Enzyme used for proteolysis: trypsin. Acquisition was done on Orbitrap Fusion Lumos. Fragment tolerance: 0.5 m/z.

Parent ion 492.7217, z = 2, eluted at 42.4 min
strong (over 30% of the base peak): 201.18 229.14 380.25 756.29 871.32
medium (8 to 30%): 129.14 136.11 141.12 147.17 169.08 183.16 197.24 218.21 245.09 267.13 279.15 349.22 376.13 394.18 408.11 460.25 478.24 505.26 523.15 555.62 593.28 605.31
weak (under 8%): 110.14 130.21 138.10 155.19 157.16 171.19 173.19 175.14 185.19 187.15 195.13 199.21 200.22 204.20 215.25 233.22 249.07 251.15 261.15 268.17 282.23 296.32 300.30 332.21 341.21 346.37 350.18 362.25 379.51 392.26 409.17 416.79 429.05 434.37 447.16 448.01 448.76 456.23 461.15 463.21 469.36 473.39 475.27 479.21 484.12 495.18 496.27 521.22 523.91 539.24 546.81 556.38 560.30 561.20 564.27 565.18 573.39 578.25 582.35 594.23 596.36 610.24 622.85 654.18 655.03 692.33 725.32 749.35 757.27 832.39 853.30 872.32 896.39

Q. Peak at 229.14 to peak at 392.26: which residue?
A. Observed difference: 163.12. Matching residue: tyrosine (Y). Residue mass: 163.06.

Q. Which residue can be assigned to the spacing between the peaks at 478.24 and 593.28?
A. Peak-to-peak difference 115.04; matches aspartate (D), residue mass 115.03.

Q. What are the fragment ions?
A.
871.32 y7+
756.29 y6+
201.18 a2+
229.14 b2+
349.22 y3+
478.24 y4+
593.28 y5+
218.21 y2+
136.11 imm(Y)
147.17 y1+
129.14 y1-H2O+
460.25 y4-H2O+
872.32 y7+ isotope
749.35 b6-H2O+
757.27 y6+ isotope
392.26 b3+
594.23 y5+ isotope
350.18 y3+ isotope
332.21 y3-NH3+

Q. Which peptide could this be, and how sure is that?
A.
1) IDYDEMAK (confidence 0.99)

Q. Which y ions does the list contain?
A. y1, y2, y3, y4, y5, y6 and y7.

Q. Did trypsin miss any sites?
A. The peptide contains none.

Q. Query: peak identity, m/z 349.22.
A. The ion observed at m/z 349.22 is y3+. It represents the last 3 residues (MAK), charge 1+.

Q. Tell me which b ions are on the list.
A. b2 and b3.